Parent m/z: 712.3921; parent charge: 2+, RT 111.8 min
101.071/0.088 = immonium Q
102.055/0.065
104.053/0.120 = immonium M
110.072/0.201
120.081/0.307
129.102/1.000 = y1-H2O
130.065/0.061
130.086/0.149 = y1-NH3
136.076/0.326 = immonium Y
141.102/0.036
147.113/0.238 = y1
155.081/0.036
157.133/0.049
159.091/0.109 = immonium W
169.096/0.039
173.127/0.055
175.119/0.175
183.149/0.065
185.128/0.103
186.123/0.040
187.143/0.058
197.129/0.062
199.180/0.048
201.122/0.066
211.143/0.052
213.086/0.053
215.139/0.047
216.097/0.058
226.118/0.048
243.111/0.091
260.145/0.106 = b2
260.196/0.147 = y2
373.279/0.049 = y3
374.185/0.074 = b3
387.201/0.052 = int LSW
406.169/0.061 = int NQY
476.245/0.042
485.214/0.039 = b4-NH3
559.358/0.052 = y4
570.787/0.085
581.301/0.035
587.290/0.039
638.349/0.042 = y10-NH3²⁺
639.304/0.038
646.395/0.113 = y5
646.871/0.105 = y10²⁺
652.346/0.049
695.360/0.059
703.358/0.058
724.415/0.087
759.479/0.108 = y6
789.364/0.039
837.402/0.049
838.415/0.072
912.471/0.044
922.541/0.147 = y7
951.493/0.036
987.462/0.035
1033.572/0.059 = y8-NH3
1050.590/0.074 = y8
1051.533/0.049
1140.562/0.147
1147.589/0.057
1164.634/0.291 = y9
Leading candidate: MKNQYLSWLIK
Confidence in the match: 99%
Modified residues: none
Formula: C67H106N16O16S
Theoretical neutral mass: 1422.7693 Da
Error: +0.2 ppm
Share of listed intensity explained: 56%
Bond coverage: 10 of 10
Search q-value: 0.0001
Protein: Arylacetamide deacetylase (Aadac, Q99PG0)
Species: Mus musculus

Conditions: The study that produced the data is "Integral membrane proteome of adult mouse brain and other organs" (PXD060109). organism=Mus musculus. Sample details: genotype: wild type; material: intestine; extract: integral membrane fraction (carbonate-extracted); time: adult. The sample was digested using trypsin.